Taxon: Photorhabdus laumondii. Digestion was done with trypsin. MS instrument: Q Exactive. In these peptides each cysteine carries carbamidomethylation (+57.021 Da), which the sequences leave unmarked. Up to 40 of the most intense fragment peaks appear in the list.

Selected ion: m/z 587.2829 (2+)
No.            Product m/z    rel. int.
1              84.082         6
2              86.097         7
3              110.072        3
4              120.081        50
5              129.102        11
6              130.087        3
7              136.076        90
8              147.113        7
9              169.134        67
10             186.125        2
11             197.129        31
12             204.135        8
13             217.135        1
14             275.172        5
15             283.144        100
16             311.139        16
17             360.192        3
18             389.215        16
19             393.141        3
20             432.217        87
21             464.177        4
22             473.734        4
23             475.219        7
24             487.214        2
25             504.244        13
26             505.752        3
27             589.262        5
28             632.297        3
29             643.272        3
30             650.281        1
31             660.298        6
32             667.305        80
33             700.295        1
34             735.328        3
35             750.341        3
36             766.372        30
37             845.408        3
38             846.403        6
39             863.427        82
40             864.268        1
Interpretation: YFPVYDNAGK (0.99)
Modified residues: none
Precursor mass error: +0.9 ppm
Intensity explained: 96%
Bond coverage: 9 of 9
Protein match: Glycine--tRNA ligase beta subunit (glyS, Q7MB99)
Position in protein: 287-296
Identified fragments:
84.082,immonium K-NH3
120.081,immonium F
129.102,y1-H2O
130.087,y1-NH3
136.076,immonium Y
147.113,y1
169.134,internal PV-CO
186.125,y2-H2O
197.129,internal PV
204.135,y2
275.172,y3
283.144,a2
311.139,b2
360.192,internal PVY
389.215,y4
393.141,internal YDN
432.217,y8++
464.177,internal YDNA
475.219,internal PVYD
487.214,y5-NH3
504.244,y5
505.752,y9++
589.262,internal PVYDN
650.281,y6-NH3
660.298,internal PVYDNA
667.305,y6
766.372,y7
845.408,y8-H2O
846.403,y8-NH3
863.427,y8